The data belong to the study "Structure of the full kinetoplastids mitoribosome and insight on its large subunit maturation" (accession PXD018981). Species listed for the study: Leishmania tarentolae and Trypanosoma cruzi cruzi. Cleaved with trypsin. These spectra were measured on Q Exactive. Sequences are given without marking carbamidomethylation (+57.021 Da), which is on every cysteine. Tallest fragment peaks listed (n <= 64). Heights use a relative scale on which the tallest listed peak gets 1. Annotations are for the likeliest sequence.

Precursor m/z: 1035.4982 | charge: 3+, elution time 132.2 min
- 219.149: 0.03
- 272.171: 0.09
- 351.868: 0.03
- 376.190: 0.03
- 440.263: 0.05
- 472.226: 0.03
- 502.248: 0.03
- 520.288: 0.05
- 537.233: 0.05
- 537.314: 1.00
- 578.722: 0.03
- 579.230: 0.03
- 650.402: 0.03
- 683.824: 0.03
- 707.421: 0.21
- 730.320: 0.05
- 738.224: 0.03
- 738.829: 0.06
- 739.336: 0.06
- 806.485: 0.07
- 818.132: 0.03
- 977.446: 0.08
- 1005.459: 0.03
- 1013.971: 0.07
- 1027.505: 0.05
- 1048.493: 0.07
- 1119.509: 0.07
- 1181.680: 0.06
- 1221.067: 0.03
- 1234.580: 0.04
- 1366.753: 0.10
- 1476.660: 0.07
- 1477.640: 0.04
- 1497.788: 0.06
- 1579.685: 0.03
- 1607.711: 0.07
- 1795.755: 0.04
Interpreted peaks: 272.171 (y2 +PR), 440.263 (y4 +PA), 537.314 (y5 +P), 650.402 (y6 +I), 707.421 (y7 +G), 806.485 (y8 +V), 1181.680 (y11 +FDL), 1366.753 (y13 +GQ), 1497.788 (y14 +M), 977.446 (b8), 1048.493 (b9 +A), 1119.509 (b10 +A), 1476.660 (b13 +DNQ), 738.829 (b13^2+), 1607.711 (b14 +M), 1795.755 (b16 +MG), 520.288 (y5-NH3), 730.320 (b13-NH3^2+), 219.149 (a2), 376.190 (int. FDL), 739.336 (b13^2+ 13C)
Suggested sequence: VFQGEREMAADNQMMGQFDLVGIPPAPR - 99%
Modifications: none | Elemental formula: C134H210N38O41S3 | Precursor error: +1.6 ppm | Precursor neutral mass: 3103.473 Da | Stretches of unproven order: V1-M8, D11-Q13, F18-L20, P25-A26, P27-R28